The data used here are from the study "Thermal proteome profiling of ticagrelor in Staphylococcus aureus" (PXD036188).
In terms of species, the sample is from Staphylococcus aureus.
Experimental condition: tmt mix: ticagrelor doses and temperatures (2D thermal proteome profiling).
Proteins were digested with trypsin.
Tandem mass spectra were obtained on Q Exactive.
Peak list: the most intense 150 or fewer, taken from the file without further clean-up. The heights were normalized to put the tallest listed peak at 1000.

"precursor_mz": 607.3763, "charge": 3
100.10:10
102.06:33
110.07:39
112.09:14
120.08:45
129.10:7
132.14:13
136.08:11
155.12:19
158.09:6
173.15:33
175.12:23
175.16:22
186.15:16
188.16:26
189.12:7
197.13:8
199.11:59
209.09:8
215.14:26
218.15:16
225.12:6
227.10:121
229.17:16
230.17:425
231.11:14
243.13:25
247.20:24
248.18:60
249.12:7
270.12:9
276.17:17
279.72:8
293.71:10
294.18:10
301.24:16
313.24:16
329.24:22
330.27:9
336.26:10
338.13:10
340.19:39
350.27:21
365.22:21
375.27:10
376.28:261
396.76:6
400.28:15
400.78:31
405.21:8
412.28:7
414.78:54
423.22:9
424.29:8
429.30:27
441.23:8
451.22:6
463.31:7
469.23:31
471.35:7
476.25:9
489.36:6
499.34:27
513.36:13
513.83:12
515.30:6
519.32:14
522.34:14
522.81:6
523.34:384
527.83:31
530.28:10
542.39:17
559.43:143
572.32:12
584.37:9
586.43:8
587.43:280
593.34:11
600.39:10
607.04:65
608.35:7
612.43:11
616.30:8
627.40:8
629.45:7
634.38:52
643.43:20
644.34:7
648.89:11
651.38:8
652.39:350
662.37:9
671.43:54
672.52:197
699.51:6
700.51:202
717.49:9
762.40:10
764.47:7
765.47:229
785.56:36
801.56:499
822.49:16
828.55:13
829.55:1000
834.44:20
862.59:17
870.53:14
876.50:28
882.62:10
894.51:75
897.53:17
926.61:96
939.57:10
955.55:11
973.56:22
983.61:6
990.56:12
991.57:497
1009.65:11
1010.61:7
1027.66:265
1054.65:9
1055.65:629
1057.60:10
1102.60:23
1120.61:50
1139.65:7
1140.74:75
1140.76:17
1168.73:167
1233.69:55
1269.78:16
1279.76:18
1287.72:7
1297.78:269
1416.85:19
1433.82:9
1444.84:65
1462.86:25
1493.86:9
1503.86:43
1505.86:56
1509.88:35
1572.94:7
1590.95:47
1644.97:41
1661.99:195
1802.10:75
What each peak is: y(1) at 376.28, y(2) at 523.34, y(3) at 652.39, y(4) at 765.47, y(5) at 894.51, y(6) at 991.57, y(7) at 1120.61, y(8) at 1233.69, b(1) at 587.43, b(2) at 700.51, b(3) at 829.55, b(4) at 926.61, b(5) at 1055.65, b(6) at 1168.73, b(7) at 1297.78, b(8) at 1444.84, y(3)-18 at 634.38, y(5)-18 at 876.50, y(6)-18 at 973.56, y(7)-18 at 1102.60, b(5)-18^2+ at 519.32, b(7)-18 at 1279.76, a(1) at 559.43, a(2) at 672.52, a(3) at 801.56, a(5) at 1027.66, a(6) at 1140.74, a(7) at 1269.78, a(8) at 1416.85, int EP-28 at 199.11, int EP-18 at 209.09, int LE-28 at 215.14, int LE-18 at 225.12, int EP at 227.10, int LE at 243.13, int LEP at 340.19, int LEPE at 469.23, int PEIEF at 616.30, Imm-E at 102.06, Imm-F at 120.08, tag ion at 230.17
Best hit: [TMT6plex]-K[TMT6plex]LEPEIEFK[TMT6plex]
P(correct): 99%
Molecular formula: C77[13C]12H145N14[15N]3O22
Intensity explained: 77%
Bond coverage: 8 of 8
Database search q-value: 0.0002
Source protein: Riboflavin biosynthesis protein RibBA (ribBA, Q99TA0)
Position in protein: 200-208
Organism: Staphylococcus aureus
Neutral mass: 1819.107 Da
Residues whose order the peaks leave open: none